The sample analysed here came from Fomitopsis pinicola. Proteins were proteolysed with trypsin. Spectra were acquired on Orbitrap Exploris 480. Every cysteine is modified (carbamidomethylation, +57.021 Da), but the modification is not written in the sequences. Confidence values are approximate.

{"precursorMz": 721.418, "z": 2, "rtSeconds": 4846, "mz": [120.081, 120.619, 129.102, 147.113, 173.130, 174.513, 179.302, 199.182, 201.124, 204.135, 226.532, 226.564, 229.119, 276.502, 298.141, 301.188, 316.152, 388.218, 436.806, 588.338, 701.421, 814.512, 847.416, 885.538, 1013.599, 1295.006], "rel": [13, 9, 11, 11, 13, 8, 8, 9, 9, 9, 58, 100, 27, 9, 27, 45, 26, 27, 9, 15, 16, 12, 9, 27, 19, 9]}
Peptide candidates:
1. IDSIQALLTVSPGK [99%]
Mods: none | Formula: C64H112N16O21 | Calculated mass: 1440.8188 Da | Share of listed intensity explained: 53% | Protein match: Aspartate--tRNA ligase, cytoplasmic (FOMPIDRAFT_1014148, S8EJ70) | Position in protein: 125-138 | Neutral mass: 1440.821 Da | Stretches of unproven order: I1-D2, T9-V10
Assigned peaks: y1-H2O (129.102), y1 (147.113), a2 (201.124), y2 (204.135), b2 (229.119), b3-H2O (298.141), y3 (301.188), b3 (316.152), y4 (388.218), y6 (588.338), y7 (701.421), y8 (814.512), y9 (885.538), y10 (1013.599)